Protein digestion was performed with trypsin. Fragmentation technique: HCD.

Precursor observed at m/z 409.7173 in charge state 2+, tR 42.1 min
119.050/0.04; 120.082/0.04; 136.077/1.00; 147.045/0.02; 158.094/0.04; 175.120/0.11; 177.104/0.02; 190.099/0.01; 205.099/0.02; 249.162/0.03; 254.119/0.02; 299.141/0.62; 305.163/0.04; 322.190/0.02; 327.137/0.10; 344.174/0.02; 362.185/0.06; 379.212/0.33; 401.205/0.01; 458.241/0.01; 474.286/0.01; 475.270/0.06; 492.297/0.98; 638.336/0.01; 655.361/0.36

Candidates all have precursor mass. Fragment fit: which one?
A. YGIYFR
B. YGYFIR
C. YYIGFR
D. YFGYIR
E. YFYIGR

Option C.

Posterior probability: 99%
Fragment ions: imm(F) = 120.082; imm(Y) = 136.077; y(1)-17 = 158.094; y(1) = 175.120; internal-GF-28 = 177.104; internal-GF = 205.099; a(2) = 299.141; y(2)-17 = 305.163; y(2) = 322.190; b(2) = 327.137; y(3)-17 = 362.185; y(3) = 379.212; precursor-17^2+ = 401.205; y(4)-18 = 474.286; y(4)-17 = 475.270; y(4) = 492.297; y(5)-17 = 638.336; y(5) = 655.361